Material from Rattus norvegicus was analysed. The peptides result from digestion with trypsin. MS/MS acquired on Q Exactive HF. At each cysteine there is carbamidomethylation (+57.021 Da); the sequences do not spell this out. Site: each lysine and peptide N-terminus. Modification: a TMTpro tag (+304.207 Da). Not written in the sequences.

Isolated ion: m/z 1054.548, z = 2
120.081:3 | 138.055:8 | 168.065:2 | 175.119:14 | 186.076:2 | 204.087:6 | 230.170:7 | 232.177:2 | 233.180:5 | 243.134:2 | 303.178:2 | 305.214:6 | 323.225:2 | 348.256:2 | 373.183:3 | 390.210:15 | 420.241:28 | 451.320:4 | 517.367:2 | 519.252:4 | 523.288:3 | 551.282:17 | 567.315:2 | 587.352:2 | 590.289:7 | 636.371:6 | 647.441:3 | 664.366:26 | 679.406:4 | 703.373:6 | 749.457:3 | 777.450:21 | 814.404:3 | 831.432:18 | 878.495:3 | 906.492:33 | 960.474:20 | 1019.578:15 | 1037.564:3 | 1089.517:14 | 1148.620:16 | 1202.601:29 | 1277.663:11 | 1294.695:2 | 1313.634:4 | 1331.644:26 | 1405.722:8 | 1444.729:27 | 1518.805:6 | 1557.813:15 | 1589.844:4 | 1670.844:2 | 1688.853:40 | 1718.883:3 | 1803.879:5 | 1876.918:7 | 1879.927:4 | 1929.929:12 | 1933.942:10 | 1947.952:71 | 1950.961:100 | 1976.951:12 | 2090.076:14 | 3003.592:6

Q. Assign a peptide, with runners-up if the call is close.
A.
#1 DMLLELEEQLAESQR 99%

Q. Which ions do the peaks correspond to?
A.
ion	m/z
y1	175.12
LE internal	243.13
y2	303.18
intact tag	305.21
y3-NH3	373.18
y3	390.21
b1	420.24
y4	519.25
a2	523.29
b2	551.28
y5	590.29
a3	636.37
b3	664.37
y6	703.37
a4	749.46
b4	777.45
y7-NH3	814.40
y7	831.43
a5	878.50
b5	906.49
y8	960.47
b6	1019.58
y9	1089.52
b7	1148.62
y10	1202.60
b8	1277.66
y11-H2O	1313.63
y11	1331.64
b9	1405.72
y12	1444.73
b10	1518.81
y13	1557.81
b11	1589.84
y14-H2O	1670.84
y14	1688.85
b12	1718.88